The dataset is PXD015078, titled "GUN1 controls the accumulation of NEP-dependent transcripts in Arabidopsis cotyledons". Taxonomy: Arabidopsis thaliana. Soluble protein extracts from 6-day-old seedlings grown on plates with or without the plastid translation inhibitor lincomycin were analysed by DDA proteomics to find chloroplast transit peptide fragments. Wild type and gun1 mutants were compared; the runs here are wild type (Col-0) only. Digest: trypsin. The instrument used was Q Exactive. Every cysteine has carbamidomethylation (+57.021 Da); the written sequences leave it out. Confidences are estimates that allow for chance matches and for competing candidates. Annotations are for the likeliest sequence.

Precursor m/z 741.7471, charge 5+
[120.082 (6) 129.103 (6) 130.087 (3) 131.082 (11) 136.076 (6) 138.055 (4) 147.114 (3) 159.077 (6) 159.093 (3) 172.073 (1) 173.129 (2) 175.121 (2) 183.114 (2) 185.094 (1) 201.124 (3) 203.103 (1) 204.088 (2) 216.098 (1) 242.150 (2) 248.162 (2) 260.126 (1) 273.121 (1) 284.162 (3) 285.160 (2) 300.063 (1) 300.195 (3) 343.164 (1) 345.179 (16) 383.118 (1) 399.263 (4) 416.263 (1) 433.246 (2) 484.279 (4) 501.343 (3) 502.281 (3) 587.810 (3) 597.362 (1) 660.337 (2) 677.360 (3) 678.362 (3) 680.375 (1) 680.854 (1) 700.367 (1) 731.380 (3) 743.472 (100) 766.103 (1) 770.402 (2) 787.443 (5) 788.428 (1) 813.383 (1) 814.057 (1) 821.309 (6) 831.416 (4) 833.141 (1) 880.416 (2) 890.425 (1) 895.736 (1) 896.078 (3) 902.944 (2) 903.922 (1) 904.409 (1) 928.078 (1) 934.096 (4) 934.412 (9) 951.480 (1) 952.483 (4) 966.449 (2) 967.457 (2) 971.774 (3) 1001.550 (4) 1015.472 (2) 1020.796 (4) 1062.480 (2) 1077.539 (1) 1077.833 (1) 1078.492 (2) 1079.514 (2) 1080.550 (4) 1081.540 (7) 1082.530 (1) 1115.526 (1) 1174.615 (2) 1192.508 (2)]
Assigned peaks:
147.11 → y1
248.16 → y2
433.25 → y4
787.44 → y8
1174.62 → y12
587.81 → y12^2
680.85 → y13^2
731.38 → y14^2
902.94 → y19^2
1115.53 → y22^2
813.38 → y24^3
895.74 → y26^3
934.10 → y27^3
971.77 → y28^3
1020.80 → y29^3
159.08 → b2
260.13 → b3
129.10 → y1-18
130.09 → y1-17
345.18 → y3-17
770.40 → y8-17
343.16 → b4-18
131.08 → a2
216.10 → internal-GSA
273.12 → internal-TNG
285.16 → internal-NGL
120.08 → imm F
159.09 → imm W
896.08 → y26^3 iso1
Best hit: SATTNGLFLDSCHAHCQGGSAATWSGDKGPTVANTK (probable, 90%)
Modified residues: only the fixed ones
Monoisotopic mass: 3703.6744 Da
Precursor mass error: +6.7 ppm
Bonds covered: 16 of 35
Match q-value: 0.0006
Order not fixed by the main ion series: S1-A2, T4-L7, S11-C12, H13-A14, H15-Q17, G18-A22, S25-K28, G29-V32, A33-N34